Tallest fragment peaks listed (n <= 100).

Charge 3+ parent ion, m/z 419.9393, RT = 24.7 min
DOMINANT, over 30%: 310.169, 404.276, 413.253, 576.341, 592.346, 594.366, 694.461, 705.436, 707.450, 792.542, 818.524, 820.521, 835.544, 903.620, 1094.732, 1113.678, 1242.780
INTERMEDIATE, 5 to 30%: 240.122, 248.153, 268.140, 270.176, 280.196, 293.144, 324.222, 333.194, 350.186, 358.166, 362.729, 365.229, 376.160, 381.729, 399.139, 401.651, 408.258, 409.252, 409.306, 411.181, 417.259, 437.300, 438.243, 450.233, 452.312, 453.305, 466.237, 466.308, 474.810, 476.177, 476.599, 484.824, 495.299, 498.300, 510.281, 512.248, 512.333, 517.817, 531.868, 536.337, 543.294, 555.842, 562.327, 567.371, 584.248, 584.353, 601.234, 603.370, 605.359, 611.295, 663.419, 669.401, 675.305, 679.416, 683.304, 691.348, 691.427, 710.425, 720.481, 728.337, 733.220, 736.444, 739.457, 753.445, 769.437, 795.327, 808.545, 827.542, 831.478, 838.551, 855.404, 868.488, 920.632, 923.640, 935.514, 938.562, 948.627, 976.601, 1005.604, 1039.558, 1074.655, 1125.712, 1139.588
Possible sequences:
1. KQRVPILLKY, 95%
Mods: none; Intensity explained: 24%; Bonds covered: 5 of 9; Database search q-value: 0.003; Protein match: Eukaryotic translation initiation factor 4 gamma 3 (EIF4G3, O43432); Protein positions: 1490-1499; Taxon: Homo sapiens; Measured neutral mass: 1256.796 Da
Marked peaks: 240.122 b(2)-NH3; 248.153 b(4)-NH3++; 293.144 y(2)-NH3; 310.169 y(2); 324.222 PIL internal; 365.229 y(6)-NH3++; 413.253 b(3); 437.300 PILL internal; 466.308 b(8)-NH3++; 474.810 b(8)++; 495.299 b(4)-NH3; 512.333 b(4); 536.337 y(4); 592.346 b(5)-NH3; 705.436 b(6)-NH3; 818.524 b(7)-NH3; 835.544 b(7); 920.632 a(8); 948.627 b(8)

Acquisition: Organism of origin: Homo sapiens. The peptides were not produced by a protease digestion step. Spectrometer: Bruker Daltonics timsTOF series.